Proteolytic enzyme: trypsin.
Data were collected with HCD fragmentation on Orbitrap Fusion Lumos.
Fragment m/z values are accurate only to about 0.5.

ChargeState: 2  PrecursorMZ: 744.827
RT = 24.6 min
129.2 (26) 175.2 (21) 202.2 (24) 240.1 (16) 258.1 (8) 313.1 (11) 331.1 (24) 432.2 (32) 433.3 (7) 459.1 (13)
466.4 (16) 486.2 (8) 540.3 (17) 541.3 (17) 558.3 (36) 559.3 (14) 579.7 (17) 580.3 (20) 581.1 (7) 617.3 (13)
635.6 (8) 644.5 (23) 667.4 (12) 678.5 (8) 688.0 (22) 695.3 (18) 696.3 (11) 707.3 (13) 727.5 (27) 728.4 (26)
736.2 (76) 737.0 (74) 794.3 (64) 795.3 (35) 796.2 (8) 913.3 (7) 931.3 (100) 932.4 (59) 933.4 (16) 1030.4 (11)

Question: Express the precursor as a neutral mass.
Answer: The expression (m/z − 1.00728) × 2 evaluates to 1487.639 Da.

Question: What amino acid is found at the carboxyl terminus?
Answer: That is arginine (R).

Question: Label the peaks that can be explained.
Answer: 175.2 -> y1+, 432.2 -> y3+, 707.3 -> y5+, 794.3 -> y6+, 931.3 -> y7+, 466.4 -> y7++, 1030.4 -> y8+, 579.7 -> y9++, 644.5 -> y10++, 688.0 -> y11++, 202.2 -> b2+, 331.1 -> b3+, 459.1 -> b4+, 558.3 -> b5+, 695.3 -> b6+, 913.3 -> y7-H2O+, 313.1 -> b3-H2O+, 540.3 -> b5-H2O+, 541.3 -> b5-NH3+, 678.5 -> b6-NH3+, 736.2 -> precursor-H2O++, 433.3 -> y3+ M+1, 559.3 -> b5+ M+1, 795.3 -> y6+ M+1, 932.4 -> y7+ M+1

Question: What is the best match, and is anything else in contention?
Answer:
1. NSEKVHSC[Carbamidomethyl]DQER (prob. 0.99)

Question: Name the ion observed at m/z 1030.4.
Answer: The peak at m/z 1030.4 is y8+: the last 8 residues (VHSCDQER), charge 1+.